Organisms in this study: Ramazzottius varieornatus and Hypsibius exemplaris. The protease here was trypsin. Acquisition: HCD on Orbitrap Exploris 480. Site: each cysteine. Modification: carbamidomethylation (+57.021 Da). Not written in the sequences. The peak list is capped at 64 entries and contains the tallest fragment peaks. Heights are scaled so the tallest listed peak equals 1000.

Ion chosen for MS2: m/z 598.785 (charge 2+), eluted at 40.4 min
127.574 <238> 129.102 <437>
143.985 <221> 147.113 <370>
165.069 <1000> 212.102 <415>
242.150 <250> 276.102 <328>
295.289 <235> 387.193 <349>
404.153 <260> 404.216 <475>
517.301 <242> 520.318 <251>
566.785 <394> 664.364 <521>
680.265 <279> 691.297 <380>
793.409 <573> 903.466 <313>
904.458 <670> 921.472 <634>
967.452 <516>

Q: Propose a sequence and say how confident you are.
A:
1. M(ox)QQEFIQEK [very strong]

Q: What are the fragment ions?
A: 147.113 = y(1); 404.216 = y(3); 517.301 = y(4); 664.364 = y(5); 793.409 = y(6); 921.472 = y(7); 276.102 = b(2); 404.153 = b(3); 680.265 = b(5); 129.102 = y(1)-H2O; 387.193 = y(3)-NH3; 903.466 = y(7)-H2O; 904.458 = y(7)-NH3; 212.102 = b(2)-CH4SO; 566.785 = prec-CH4SO 2+; 242.150 = IQ internal

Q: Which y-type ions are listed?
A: y1, y3, y4, y5, y6 and y7.